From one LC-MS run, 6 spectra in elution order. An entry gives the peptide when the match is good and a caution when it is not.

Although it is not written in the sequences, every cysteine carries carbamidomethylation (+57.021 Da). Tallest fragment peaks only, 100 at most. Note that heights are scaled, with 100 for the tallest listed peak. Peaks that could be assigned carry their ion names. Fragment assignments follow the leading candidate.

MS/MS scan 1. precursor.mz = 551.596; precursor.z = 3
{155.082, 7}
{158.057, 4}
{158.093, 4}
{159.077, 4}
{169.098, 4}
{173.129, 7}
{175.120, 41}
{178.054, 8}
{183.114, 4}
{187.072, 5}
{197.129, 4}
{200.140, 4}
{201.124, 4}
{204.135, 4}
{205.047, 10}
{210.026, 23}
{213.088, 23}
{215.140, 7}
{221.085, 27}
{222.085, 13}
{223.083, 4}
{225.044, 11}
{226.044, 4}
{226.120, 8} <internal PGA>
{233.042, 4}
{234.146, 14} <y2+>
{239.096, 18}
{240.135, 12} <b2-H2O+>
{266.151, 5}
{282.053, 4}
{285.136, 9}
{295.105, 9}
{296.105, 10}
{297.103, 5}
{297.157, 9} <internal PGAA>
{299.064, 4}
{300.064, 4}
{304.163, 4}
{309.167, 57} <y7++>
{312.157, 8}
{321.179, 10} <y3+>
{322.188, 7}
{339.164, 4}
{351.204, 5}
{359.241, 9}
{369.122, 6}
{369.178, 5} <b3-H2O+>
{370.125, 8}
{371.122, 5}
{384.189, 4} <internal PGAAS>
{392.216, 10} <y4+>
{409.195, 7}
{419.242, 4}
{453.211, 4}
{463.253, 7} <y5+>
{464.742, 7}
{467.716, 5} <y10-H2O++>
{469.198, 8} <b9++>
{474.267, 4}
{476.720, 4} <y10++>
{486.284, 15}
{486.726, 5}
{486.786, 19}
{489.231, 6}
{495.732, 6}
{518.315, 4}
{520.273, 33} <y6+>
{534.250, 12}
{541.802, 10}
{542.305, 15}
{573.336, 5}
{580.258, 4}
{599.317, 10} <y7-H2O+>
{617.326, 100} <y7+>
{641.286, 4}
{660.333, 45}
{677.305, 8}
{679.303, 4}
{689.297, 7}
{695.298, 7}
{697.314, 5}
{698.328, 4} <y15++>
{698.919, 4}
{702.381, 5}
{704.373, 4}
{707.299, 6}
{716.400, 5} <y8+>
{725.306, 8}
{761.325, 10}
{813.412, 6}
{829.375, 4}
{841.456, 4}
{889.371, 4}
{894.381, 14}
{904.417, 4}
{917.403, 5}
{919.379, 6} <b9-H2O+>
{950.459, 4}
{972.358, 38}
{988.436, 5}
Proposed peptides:
* EKEASGVPDVPGAASSK, carrying an aluminium ion in place of three protons (+23.958 Da) at an undetermined site - strong

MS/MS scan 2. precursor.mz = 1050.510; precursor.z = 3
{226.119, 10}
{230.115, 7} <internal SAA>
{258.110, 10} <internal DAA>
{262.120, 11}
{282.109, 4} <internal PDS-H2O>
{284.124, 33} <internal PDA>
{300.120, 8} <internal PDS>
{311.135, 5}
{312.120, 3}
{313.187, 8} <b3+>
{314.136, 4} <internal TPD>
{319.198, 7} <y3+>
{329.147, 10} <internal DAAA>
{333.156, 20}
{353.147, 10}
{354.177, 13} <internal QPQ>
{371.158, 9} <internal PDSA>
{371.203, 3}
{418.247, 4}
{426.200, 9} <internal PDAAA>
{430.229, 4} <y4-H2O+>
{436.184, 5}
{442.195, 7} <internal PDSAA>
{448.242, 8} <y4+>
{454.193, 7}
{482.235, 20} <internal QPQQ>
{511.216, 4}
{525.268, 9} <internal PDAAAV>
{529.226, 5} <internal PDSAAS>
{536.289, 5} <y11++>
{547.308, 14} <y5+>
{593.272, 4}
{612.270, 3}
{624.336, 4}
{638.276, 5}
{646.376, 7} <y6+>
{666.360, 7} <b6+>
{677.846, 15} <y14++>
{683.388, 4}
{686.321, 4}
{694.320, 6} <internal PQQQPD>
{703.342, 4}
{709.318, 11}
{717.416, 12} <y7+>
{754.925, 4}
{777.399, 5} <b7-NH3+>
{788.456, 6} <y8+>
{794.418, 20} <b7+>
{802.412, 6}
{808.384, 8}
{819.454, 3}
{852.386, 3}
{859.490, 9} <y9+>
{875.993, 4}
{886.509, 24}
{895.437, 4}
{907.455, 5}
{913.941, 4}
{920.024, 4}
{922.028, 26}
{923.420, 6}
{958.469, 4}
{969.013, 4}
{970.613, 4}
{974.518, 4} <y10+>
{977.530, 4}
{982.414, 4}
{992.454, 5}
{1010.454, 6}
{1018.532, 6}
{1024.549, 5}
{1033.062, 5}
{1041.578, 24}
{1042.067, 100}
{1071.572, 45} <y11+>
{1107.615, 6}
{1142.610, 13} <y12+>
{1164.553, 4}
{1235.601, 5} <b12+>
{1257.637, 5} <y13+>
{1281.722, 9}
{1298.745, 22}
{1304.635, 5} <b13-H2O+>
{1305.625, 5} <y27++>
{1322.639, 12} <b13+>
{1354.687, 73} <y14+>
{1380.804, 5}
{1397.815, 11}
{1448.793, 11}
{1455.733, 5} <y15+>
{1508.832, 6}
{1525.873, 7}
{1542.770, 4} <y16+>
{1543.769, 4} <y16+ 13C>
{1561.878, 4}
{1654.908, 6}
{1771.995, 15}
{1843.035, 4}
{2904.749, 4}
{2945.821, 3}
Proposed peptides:
* ALQPQQQPDSAASPDASTPDAPDAAAVVETAK via the M+2 peak - very strong

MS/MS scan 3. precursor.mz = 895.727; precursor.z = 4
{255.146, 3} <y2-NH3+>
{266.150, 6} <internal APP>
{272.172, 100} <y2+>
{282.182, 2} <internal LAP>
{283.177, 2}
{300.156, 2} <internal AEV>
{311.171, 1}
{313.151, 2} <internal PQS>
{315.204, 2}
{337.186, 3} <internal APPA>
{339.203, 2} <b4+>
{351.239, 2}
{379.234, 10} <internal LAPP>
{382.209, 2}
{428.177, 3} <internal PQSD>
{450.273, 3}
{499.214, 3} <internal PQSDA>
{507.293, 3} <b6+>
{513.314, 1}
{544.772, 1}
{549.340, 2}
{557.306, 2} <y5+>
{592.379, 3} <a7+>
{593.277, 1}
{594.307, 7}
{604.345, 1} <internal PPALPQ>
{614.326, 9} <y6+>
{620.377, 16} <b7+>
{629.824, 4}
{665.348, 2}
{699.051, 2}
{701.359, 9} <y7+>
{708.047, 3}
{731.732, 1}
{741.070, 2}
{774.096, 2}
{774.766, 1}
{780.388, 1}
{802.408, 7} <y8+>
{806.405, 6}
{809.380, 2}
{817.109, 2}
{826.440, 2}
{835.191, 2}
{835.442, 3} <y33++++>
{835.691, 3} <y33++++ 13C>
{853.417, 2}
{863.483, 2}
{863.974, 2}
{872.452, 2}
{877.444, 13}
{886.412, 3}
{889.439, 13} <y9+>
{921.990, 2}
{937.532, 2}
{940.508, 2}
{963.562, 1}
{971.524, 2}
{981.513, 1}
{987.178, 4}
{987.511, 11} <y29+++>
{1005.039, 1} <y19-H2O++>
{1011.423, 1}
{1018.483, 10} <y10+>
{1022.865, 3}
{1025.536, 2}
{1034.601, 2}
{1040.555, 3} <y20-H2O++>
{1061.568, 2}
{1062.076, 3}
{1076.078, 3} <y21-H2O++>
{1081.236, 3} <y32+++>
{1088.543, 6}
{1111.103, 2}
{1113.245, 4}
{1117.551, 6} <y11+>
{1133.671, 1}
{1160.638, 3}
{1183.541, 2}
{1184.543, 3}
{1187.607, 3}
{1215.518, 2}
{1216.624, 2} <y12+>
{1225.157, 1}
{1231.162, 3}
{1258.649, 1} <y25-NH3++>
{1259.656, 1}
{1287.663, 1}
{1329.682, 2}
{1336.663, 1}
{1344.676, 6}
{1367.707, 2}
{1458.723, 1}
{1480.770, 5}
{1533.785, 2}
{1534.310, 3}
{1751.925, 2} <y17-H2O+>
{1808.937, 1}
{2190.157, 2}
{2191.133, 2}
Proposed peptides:
* GLAPPALPQSDAPN(-17.03)VAAEKPKKAEVVESTSGGLDPR - very weak
* GLAPPALPQ(-17.03)SDAPNVAAEKPKKAEVVESTSGGLDPR - very weak
Too few site-determining ions to place the modification firmly.

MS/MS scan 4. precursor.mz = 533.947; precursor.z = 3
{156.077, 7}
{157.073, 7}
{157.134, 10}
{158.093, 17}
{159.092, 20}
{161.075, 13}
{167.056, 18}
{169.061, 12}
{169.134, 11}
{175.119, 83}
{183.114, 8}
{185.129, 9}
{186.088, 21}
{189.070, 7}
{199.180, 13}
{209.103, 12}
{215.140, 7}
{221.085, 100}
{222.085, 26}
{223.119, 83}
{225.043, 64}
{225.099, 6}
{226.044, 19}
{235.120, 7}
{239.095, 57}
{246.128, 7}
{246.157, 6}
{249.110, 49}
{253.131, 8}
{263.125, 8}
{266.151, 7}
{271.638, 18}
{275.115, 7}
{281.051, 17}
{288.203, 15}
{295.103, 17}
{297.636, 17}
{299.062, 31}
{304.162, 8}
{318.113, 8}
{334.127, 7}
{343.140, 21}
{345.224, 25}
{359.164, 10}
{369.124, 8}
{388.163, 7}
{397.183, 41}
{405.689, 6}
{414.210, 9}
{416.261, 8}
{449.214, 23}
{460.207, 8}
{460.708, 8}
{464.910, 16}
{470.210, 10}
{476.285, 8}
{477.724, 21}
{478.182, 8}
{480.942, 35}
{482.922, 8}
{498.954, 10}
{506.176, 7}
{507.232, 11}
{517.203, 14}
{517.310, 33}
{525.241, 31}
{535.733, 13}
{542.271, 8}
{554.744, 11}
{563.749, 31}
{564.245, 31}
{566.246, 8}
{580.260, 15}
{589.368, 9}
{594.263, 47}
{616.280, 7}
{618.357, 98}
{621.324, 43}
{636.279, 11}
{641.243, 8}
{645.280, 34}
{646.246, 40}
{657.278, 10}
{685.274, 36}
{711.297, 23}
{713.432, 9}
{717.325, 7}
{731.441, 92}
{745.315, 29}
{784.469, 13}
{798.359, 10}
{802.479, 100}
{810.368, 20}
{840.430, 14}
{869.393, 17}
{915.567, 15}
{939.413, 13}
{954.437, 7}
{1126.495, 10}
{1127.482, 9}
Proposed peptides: no peptide assigned

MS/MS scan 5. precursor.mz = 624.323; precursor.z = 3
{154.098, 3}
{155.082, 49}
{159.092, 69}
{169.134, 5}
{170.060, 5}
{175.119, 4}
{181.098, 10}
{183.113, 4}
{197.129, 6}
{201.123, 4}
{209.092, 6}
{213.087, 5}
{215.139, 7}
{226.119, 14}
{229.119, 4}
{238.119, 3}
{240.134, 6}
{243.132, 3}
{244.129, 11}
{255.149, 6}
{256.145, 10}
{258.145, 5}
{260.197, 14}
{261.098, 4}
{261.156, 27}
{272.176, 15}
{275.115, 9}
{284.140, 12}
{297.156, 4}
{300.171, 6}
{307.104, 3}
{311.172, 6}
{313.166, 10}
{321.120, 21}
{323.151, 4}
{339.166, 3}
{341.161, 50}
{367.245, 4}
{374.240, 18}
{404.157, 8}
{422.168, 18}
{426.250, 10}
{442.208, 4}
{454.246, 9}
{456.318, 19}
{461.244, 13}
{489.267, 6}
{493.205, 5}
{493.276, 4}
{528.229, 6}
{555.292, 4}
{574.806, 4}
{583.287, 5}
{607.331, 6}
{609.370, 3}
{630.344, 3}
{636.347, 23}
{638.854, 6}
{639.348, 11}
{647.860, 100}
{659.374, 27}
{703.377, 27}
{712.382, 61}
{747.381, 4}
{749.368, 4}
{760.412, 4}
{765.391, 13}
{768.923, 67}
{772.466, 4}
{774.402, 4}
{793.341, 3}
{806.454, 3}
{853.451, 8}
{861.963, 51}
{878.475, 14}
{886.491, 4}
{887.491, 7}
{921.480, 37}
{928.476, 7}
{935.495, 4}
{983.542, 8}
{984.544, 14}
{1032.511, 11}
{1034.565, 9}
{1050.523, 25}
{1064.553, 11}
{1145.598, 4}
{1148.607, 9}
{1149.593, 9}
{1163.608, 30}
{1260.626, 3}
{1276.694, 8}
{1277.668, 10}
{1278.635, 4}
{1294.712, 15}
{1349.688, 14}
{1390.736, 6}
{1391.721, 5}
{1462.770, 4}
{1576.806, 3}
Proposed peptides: no reliable match

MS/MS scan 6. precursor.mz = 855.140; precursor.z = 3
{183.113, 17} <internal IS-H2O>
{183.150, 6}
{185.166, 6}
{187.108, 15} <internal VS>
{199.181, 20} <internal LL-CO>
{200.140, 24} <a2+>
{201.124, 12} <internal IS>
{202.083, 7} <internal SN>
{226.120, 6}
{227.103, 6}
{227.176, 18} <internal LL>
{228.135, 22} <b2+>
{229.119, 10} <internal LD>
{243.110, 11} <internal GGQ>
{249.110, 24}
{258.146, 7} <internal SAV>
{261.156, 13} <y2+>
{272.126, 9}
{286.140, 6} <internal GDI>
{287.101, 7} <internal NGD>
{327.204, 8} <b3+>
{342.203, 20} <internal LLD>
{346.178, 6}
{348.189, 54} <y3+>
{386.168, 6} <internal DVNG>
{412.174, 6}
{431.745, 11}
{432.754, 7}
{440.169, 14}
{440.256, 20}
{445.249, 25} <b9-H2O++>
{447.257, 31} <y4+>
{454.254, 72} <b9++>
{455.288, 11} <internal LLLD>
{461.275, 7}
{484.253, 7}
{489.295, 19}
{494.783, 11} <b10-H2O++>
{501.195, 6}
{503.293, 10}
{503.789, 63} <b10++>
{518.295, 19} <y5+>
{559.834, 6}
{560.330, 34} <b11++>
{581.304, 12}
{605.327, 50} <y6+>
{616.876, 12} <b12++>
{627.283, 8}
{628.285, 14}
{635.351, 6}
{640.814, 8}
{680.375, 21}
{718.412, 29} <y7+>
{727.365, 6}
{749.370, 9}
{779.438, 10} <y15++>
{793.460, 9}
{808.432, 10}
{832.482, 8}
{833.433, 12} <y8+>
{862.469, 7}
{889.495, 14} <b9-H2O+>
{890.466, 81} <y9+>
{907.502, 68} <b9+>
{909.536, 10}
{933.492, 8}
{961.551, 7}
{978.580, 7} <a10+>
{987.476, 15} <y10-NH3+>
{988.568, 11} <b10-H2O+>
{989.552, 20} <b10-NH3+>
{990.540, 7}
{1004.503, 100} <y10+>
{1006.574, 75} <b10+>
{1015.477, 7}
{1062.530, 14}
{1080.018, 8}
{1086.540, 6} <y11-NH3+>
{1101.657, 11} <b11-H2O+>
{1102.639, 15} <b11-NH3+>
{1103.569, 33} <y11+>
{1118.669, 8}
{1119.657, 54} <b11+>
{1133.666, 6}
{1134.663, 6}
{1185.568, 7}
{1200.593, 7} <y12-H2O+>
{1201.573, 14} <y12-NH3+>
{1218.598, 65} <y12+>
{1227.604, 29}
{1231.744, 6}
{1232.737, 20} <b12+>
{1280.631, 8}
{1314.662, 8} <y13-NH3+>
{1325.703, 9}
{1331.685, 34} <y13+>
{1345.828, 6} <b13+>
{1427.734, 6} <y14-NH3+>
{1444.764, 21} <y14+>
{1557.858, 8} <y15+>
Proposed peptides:
* QVVE(-18.01)VGGQKVLLLDVNGDISAVSNK - very weak

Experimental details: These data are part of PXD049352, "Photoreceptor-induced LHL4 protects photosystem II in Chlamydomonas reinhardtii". The sample derives from Chlamydomonas reinhardtii. The peptides come from proteins digested with trypsin. Instrument: Orbitrap Exploris 480.